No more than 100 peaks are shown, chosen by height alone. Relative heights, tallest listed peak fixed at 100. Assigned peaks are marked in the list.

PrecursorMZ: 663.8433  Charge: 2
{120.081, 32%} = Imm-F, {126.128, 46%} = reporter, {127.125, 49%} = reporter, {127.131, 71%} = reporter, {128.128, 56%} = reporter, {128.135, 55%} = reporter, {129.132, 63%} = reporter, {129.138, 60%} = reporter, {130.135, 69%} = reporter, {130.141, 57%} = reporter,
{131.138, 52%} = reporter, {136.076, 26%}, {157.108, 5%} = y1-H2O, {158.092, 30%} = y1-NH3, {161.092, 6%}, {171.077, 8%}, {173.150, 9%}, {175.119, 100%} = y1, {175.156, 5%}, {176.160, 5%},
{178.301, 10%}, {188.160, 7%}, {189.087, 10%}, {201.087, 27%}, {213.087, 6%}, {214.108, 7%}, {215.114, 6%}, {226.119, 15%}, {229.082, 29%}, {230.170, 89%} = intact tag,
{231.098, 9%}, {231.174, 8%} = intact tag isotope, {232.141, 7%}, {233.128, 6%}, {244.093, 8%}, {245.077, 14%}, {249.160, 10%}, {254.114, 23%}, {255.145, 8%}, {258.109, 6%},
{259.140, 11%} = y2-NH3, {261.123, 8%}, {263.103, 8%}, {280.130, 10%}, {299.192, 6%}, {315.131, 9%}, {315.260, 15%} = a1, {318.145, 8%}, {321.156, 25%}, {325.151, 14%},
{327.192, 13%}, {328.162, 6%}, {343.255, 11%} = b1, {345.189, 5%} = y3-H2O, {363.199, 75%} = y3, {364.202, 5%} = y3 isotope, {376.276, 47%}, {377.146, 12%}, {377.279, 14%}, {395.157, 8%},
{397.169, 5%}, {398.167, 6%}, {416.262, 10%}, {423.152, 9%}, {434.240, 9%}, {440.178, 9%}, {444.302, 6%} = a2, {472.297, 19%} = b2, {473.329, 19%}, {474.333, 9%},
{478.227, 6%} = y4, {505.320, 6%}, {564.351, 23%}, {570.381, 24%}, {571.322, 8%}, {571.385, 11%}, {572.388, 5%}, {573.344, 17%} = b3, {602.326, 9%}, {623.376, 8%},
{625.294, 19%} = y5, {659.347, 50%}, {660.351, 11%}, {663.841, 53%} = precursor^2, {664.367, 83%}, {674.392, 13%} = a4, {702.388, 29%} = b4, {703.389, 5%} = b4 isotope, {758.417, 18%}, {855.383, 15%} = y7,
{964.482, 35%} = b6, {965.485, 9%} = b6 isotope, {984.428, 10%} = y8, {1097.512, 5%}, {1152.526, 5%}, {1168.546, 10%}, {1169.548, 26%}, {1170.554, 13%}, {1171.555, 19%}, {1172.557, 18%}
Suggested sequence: [+229.1629]-LETEFDSTR [very strong, 99%]
Precursor mass error: +4.1 ppm
Backbone bonds with an ion: 7 of 8
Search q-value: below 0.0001
From protein: Brain-enriched guanylate kinase-associated protein (Begain, Q68EF6)
Location: 28-36
Organism: Mus musculus
Neutral mass: 1325.672 Da
Residues the ladder does not order: S7-T8

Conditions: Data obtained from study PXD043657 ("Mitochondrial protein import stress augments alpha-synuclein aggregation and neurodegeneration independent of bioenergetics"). The sample analysed here came from Mus musculus. Conditions of this sample: material: spinal cord, Triton X-100 insoluble fraction; extract: 0.5% Triton X-100 insoluble fraction. The digest was prepared with trypsin. Instrument: Orbitrap Fusion Lumos.